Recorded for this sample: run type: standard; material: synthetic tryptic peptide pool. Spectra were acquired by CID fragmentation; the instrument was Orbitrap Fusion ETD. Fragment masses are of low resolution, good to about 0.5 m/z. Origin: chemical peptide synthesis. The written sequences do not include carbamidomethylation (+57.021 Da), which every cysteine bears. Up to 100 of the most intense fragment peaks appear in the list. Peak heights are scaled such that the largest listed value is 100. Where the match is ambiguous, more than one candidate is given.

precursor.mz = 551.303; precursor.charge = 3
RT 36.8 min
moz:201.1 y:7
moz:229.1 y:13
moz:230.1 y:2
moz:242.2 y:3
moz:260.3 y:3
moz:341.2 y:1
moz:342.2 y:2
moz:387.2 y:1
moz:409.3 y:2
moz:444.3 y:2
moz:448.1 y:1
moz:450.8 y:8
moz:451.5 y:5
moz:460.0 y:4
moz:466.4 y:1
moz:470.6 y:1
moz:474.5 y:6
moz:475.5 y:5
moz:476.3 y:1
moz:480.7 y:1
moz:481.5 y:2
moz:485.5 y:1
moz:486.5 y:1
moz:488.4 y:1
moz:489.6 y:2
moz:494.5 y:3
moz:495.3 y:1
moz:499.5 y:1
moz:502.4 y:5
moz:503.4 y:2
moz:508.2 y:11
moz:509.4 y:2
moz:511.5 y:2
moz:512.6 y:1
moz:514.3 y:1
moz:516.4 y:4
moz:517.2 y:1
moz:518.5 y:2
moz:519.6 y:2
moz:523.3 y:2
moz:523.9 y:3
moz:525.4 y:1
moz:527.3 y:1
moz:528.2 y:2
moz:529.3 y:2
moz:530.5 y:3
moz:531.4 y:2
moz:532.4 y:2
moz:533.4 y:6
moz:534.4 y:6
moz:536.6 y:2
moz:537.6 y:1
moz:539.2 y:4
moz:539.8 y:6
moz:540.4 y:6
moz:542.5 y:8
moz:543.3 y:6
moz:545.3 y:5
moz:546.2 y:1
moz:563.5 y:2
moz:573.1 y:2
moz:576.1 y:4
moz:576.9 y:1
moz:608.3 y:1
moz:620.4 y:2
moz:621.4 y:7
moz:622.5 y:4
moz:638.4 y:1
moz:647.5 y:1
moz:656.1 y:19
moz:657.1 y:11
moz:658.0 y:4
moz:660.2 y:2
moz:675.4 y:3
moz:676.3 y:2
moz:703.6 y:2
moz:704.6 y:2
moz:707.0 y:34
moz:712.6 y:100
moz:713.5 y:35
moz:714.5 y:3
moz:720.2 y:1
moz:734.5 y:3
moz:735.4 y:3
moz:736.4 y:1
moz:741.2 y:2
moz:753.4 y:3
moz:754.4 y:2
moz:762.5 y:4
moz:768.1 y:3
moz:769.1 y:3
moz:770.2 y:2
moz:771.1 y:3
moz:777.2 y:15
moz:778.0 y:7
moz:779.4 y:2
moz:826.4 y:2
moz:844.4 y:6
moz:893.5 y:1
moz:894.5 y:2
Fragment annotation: y4 (508.2), y5 +L (621.4), y6 +L (734.5), y9^2 +KQC (576.1), y10^2 +C (656.1), y11^2 +L (712.6), y12^2 +E (777.2), b2 +VE (229.1), b3 +L (342.2), b8^2 (516.4), b12^2 (753.4), b7-H2O^2 (450.8), a2 (201.1), y4 13C (509.4)
Proposed peptide: VELCKQCLLVVYK
Conf.: 0.99
PTMs: only the fixed ones; Monoisotopic mass: 1650.8837 Da; Bonds covered: 8 of 12; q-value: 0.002; Neutral mass: 1650.887 Da; Termini: one end was not made by the enzyme